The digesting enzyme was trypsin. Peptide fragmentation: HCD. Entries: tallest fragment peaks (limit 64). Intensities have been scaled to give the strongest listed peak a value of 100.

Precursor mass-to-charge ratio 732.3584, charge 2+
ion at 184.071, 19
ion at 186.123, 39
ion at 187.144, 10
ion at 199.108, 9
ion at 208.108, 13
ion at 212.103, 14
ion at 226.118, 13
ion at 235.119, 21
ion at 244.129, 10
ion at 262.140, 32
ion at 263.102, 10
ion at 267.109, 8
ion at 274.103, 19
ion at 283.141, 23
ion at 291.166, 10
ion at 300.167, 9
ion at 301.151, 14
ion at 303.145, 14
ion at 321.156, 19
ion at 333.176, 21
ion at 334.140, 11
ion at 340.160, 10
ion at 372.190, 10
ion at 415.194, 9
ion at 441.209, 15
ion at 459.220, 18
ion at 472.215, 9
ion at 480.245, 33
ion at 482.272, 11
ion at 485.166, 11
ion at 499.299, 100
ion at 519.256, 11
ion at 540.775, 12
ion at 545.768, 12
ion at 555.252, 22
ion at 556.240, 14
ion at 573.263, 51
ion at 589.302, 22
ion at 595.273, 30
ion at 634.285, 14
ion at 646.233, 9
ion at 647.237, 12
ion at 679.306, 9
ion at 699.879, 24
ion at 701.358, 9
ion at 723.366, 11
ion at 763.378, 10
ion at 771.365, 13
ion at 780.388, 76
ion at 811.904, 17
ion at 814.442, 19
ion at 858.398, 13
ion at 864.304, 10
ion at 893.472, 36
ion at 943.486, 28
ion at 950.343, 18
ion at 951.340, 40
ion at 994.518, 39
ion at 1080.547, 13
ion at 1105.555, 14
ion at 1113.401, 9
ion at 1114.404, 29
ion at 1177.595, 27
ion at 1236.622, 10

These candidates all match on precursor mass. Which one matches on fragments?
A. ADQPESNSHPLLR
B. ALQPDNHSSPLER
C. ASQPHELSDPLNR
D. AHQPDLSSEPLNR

The answer is C.

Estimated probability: 0.90
What each peak is: [(482.272, "y4-NH3+"), (499.299, "y4+"), (540.775, "y9++"), (589.302, "y10++"), (679.306, "int. PHELSD"), (701.358, "y6+"), (723.366, "parent-H2O++"), (763.378, "b7+"), (814.442, "y7+"), (943.486, "y8+"), (1080.547, "y9+"), (1177.595, "y10+")]